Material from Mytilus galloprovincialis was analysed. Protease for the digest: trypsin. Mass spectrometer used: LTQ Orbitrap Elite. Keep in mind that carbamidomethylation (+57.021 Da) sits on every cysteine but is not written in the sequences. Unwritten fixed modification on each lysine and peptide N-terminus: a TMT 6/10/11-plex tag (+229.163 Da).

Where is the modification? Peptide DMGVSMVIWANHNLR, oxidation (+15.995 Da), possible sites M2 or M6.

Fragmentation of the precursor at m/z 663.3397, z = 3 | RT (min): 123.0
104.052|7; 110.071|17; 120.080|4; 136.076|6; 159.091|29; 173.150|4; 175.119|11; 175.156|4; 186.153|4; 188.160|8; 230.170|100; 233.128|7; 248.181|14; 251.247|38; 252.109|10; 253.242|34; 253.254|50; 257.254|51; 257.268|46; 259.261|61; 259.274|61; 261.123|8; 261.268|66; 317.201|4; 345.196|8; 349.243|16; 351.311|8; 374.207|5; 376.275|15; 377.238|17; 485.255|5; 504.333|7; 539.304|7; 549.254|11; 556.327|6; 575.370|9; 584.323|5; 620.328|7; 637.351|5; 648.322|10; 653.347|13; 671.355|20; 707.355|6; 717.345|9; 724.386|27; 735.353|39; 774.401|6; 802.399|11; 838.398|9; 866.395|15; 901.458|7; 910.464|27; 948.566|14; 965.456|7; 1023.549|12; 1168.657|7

The peptide is DM[Oxidation]GVSMVIWANHNLR; the site is M2. Take b3 at 549.254, b4 at 648.322 and b5 at 735.353: this evidence fits M2 and not M6.

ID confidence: very strong
Explained peaks: 175.119 is y1, 539.304 is y4, 653.347 is y5, 724.386 is y6, 910.464 is y7, 1023.549 is y8, 345.196 is b1, 549.254 is b3, 648.322 is b4, 735.353 is b5, 866.395 is b6, 965.456 is b7, 707.355 is y6-NH3, 485.255 is b3-CH4SO, 584.323 is b4-CH4SO, 671.355 is b5-CH4SO, 717.345 is b5-H2O, 802.399 is b6-CH4SO, 317.201 is a1, 620.328 is a4, 838.398 is a6, 104.052 is immonium M, 110.071 is immonium H, 159.091 is immonium W, 230.170 is tag ion